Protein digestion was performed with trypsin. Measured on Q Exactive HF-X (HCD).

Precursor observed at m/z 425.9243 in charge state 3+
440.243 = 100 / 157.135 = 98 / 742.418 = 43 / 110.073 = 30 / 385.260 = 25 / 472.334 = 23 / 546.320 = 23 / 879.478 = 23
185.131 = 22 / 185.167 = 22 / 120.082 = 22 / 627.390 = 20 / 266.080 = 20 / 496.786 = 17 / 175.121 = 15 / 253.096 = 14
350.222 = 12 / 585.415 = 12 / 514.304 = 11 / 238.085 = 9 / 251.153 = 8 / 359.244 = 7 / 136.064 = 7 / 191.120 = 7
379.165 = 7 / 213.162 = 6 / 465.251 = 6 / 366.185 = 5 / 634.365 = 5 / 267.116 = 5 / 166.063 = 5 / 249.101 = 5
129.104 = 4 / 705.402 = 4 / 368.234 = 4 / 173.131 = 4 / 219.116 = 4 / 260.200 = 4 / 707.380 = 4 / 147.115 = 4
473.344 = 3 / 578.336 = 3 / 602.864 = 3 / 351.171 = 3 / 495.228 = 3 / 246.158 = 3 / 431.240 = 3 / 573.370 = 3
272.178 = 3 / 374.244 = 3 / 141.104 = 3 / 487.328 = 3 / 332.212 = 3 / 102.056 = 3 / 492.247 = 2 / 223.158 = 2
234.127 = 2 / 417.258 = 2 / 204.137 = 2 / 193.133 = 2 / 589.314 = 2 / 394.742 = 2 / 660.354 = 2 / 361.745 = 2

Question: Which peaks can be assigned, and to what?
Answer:
Imm-E	102.056
Imm-H	110.073
a_2	157.135
y_1	175.121
b_2	185.131
IV-28 internal	185.167
y_3^2	193.133
IV internal	213.162
IH-28 internal	223.158
IH internal	251.153
HD internal	253.096
VIH internal	350.222
y_3-17	368.234
y_3	385.260
y_7-18^2	431.240
y_7^2	440.243
VIHD internal	465.251
HDIE internal	495.228
y_8^2	496.786
y_4	514.304
y_9^2	546.320
y_10^2	602.864
y_5	627.390
y_6	742.418
y_7	879.478

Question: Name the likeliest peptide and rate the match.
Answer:
* AIVIHDIEPLR (99%)
Probable co-eluting peptide: FAM[+15.9949]IGLGK, charge 2, m/z 426.74; its peaks: y_1 147.115, y_2 204.137, b_2 219.116, y_4 374.244, y_5 487.328, y_6 634.365, y_7 705.402